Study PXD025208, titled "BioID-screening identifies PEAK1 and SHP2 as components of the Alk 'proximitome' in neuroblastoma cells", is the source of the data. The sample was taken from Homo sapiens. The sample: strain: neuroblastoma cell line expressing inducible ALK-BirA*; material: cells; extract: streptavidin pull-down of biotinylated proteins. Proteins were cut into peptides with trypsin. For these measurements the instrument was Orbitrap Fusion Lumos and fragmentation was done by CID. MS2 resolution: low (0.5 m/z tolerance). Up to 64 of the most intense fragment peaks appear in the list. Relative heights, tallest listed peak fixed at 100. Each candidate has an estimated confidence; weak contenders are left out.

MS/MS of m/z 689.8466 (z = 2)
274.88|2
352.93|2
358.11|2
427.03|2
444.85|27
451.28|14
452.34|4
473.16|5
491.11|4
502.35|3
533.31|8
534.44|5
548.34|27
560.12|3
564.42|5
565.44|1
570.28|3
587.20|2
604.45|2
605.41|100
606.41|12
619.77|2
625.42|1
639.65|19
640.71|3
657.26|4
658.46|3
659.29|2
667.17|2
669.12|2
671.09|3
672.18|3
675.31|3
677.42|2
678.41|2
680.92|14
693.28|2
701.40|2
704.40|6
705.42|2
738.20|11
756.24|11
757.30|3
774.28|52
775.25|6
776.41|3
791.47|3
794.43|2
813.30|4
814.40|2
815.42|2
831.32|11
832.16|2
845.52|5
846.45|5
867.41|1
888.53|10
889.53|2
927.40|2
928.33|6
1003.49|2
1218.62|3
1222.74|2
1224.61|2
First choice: EMDDPSVGPK(tmtpro) [high, 99%]
Modified residues: a TMTpro tag on K10 | Monoisotopic mass: 1377.6771 Da | Matched intensity: 73% | Bond coverage: 7 of 9 | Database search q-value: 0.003 | Organism: Homo sapiens | Neutral mass: 1377.679 Da | Stretches of unproven order: E1-D3
Fragment ions: 451.28: y1 | 548.34: y2 | 605.41: y3 | 704.40: y4 | 791.47: y5 | 888.53: y6 | 444.85: y6++ | 502.35: y7++ | 491.11: b4 | 675.31: b6 | 774.28: b7 | 831.32: b8 | 928.33: b9 | 358.11: b3-H2O | 473.16: b4-H2O | 570.28: b5-H2O | 657.26: b6-H2O | 756.24: b7-H2O | 813.30: b8-H2O | 680.92: p-H2O++ | 452.34: y1 iso1 | 606.41: y3 iso1 | 705.42: y4 iso1 | 757.30: b7-H2O iso1 | 775.25: b7 iso1 | 814.40: b8-H2O iso1 | 832.16: b8 iso1 | 889.53: y6 iso1